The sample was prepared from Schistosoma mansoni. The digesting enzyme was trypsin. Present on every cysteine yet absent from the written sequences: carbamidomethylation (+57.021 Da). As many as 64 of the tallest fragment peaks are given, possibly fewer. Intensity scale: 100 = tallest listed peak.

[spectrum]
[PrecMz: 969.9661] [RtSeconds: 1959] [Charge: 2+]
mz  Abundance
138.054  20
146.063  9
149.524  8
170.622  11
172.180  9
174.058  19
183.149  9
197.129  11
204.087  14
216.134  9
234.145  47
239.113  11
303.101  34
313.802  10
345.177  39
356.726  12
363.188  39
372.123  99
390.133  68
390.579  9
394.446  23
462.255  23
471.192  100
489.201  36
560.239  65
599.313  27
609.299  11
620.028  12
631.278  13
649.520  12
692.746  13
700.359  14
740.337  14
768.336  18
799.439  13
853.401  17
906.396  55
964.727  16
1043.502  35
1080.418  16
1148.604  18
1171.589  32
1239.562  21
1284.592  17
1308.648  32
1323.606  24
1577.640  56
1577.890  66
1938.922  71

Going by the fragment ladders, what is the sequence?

The precursor appears at m/z 969.9661 with charge 2+; its neutral mass is 1937.918 Da.

y-ion ladder, read starting at the C-terminus, from H2O plus a proton (19.018):
y2 234.145: +215.127 = a gap that could be K + S
y3 363.188: +129.043 = E
y4 462.255: +99.067 = V
y5 599.313: +137.058 = H
y6 700.359: +101.046 = T
y7 799.439: +99.080 = V
y9 1043.502: +244.063 = a gap that could be D + E
y10 1171.589: +128.087 = K
y11 1308.648: +137.059 = H
How far from the last y ion to MH+? 630.28 = a gap of unknown composition

The b ladder begins at 1.007 (a proton) and is read from the N-terminus:
b1 174.058: +173.051 = M with the terminal +42.01
b2 303.101: +129.043 = E
b3 390.133: +87.032 = S
b4 489.201: +99.068 = V
b5 560.239: +71.038 = A
b6 631.278: +71.039 = A
b7 768.336: +137.058 = H
b ion 1239.562: +471.226 = a gap of unknown composition

That gives [+42.0106]-MESVAAHK[244.063]VTHVE[215.127]; these steps do not settle the rest.

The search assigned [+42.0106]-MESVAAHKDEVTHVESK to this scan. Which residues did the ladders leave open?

244.063: DE, 244.070 by calculation
215.127: SK, 215.127 by calculation
Calculated mass 1937.915 Da; observed 1937.918 Da.

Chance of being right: 99%
Interpreted peaks: 234.145 [y2 +SK] | 363.188 [y3 +E] | 462.255 [y4 +V] | 599.313 [y5 +H] | 700.359 [y6 +T] | 799.439 [y7 +V] | 1043.502 [y9 +DE] | 1171.589 [y10 +K] | 1308.648 [y11 +H] | 174.058 [b1 +[+42.0106]-M] | 303.101 [b2 +E] | 390.133 [b3 +S] | 489.201 [b4 +V] | 560.239 [b5 +A] | 631.278 [b6 +A] | 768.336 [b7 +H] | 1239.562 [b11] | 853.401 [b15++] | 216.134 [y2-H2O] | 345.177 [y3-H2O] | 372.123 [b3-H2O] | 471.192 [b4-H2O] | 146.063 [a1] | 740.337 [a7] | 1938.922 [precursor] | 239.113 [internal TH]